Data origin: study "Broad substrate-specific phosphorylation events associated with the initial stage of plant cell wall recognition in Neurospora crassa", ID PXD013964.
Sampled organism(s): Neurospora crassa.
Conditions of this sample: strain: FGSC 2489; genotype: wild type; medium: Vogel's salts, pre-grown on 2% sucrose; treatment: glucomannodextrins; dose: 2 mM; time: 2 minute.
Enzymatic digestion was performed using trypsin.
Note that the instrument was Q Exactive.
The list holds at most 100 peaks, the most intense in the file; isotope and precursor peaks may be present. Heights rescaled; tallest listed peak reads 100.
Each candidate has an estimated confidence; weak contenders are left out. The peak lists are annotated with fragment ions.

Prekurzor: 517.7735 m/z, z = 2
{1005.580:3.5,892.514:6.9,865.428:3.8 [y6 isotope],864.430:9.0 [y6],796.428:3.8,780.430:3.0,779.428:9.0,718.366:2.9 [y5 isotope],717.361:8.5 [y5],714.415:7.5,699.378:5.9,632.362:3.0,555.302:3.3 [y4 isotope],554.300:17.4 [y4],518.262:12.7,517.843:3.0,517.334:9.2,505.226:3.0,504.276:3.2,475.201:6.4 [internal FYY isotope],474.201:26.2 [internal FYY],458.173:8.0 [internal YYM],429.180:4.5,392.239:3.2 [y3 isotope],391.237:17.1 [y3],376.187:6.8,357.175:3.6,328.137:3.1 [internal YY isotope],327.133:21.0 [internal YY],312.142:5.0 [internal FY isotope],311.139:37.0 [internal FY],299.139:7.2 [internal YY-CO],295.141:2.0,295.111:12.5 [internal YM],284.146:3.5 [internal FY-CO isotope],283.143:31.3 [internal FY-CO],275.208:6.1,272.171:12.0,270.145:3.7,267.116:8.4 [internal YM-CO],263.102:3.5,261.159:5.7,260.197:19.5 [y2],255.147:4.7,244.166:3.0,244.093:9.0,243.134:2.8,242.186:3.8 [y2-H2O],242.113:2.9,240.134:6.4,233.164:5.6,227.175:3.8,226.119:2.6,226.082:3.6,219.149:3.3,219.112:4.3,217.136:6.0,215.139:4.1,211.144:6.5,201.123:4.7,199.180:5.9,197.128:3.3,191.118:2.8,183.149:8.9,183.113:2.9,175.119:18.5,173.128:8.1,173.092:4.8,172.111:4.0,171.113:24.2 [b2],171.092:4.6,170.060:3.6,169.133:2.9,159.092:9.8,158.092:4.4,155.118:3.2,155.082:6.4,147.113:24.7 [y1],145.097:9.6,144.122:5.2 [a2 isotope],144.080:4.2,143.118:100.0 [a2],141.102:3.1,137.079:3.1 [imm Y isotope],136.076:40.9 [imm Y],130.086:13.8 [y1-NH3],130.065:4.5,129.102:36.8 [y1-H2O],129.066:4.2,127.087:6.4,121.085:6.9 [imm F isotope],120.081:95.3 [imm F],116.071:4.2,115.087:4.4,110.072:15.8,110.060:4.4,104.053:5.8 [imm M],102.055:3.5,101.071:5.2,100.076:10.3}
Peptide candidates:
1. AVFYYMLK (99%)
Chemical formula: C52H75N9O11S
Precursor error: +1.7 ppm
Intensity explained: 63%
Neutral mass: 1033.532 Da